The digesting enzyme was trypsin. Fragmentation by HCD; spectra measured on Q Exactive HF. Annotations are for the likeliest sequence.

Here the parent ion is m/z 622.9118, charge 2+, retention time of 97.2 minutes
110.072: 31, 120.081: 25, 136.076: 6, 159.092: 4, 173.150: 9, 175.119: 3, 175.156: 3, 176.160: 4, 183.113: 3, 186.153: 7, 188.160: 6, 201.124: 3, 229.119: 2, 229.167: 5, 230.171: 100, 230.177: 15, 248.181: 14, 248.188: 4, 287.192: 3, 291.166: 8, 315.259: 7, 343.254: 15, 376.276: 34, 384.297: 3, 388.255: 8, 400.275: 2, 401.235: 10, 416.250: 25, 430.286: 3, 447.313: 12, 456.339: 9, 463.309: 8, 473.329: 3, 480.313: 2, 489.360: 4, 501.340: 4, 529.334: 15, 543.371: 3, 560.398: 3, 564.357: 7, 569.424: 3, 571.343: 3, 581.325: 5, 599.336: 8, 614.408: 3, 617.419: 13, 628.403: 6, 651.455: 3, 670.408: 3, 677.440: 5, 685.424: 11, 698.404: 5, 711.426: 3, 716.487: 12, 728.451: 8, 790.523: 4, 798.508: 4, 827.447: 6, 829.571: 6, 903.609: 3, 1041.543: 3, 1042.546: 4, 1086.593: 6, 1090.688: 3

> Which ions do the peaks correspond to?
376.276 y1, 447.313 y2, 560.398 y3, 617.419 y4, 716.487 y5, 829.571 y6, 416.250 b1, 529.334 b2, 628.403 b3, 685.424 b4, 798.508 b5, 430.286 y2-NH3, 543.371 y3-NH3, 388.255 a1, 501.340 a2, 159.092 immonium W, 230.171 tag ion

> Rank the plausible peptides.
[TMT6plex]-WIVGIAK[TMT6plex] (99%)

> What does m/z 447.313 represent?
The peak at m/z 447.313 is the ion y2, which here means the last 2 residues (AK), charge 1+.

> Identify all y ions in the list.
y1, y2, y3, y4, y5 and y6.

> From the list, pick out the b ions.
b1, b2, b3, b4 and b5.